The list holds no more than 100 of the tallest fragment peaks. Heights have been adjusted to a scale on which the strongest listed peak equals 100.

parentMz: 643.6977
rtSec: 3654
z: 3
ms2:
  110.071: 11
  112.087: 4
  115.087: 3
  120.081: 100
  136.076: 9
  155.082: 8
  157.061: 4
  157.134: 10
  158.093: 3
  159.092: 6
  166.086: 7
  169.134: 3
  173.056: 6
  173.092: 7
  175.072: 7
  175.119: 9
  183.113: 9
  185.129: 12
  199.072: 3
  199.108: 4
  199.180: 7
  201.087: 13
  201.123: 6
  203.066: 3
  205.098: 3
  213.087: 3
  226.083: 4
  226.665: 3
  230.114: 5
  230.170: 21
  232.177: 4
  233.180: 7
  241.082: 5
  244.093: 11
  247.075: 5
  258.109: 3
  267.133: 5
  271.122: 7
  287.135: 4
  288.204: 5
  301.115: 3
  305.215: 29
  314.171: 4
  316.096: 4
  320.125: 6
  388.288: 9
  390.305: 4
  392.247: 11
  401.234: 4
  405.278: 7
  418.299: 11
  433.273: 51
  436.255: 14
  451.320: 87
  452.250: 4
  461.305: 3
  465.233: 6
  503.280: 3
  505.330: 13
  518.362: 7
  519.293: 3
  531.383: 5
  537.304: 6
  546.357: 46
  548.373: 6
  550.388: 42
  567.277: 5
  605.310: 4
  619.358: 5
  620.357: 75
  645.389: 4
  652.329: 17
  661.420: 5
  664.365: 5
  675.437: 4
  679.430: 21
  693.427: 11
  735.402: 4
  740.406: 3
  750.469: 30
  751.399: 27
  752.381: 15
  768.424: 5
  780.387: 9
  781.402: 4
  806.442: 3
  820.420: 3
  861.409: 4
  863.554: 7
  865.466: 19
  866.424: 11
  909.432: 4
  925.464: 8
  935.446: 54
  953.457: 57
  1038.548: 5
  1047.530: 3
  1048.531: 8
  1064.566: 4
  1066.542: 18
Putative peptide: [TMTpro]-SLDMDSIIAEVK[TMTpro] - 0.99
Modifications: a TMTpro tag on the N-terminus and a TMTpro tag on K12
Precursor mass error: -3.8 ppm
Share of listed intensity explained: 43%
Protein's organism: Homo sapiens
Stretches of unproven order: none
Peaks accounted for: 451.320 y1, 550.388 y2, 679.430 y3, 750.469 y4, 863.554 y5, 392.247 b1, 505.330 b2, 620.357 b3, 751.399 b4, 866.424 b5, 953.457 b6, 1066.542 b7, 661.420 y3-H2O, 935.446 b6-H2O, 1048.531 b7-H2O, 925.464 a6, 1038.548 a7, 314.171 internal IAE, 305.215 tag ion

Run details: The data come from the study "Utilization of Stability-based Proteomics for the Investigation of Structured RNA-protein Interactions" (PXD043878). The sample was taken from Homo sapiens. Recorded for this sample: strain: LNCaP; material: nuclear lysate. The proteins were cleaved with trypsin. The peptide ions were fragmented by HCD; the mass spectrometer was Orbitrap Exploris 480.